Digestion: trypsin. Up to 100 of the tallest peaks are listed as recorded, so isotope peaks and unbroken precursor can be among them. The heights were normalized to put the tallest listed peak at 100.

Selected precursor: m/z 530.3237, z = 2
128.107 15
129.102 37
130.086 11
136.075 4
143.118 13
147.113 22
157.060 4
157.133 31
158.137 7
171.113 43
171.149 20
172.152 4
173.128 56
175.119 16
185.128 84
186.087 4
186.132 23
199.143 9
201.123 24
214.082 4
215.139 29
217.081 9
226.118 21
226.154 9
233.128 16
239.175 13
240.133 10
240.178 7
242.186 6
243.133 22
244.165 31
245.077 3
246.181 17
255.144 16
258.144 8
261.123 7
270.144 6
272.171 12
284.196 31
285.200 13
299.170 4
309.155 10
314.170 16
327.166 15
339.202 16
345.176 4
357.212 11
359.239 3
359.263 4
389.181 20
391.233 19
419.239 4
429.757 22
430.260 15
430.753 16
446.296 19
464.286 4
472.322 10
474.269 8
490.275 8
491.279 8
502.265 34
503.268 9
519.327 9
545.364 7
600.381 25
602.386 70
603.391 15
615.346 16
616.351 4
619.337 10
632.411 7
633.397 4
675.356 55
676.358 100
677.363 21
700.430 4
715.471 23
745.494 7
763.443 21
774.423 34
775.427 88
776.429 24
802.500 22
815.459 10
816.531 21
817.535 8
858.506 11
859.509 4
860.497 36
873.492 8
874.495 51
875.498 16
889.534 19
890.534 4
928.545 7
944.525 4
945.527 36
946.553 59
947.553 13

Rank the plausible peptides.
LGSSIGVSIVK (confidence 99%)

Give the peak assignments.
147.113 (y(1)), 246.181 (y(2)), 359.263 (y(3)), 446.296 (y(4)), 545.364 (y(5)), 602.386 (y(6)), 715.471 (y(7)), 802.500 (y(8)), 889.534 (y(9)), 946.553 (y(10)), 171.113 (b(2)), 258.144 (b(3)), 345.176 (b(4)), 129.102 (y(1)-H2O), 130.086 (y(1)-NH3), 928.545 (y(10)-H2O), 240.133 (b(3)-H2O), 327.166 (b(4)-H2O), 143.118 (a(2)), 357.212 (int(SIGV)), 603.391 (y(6) isotope), 890.534 (y(9) isotope), 947.553 (y(10) isotope)

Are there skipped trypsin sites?
Missed cleavages: none.

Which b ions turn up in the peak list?
b2, b3 and b4.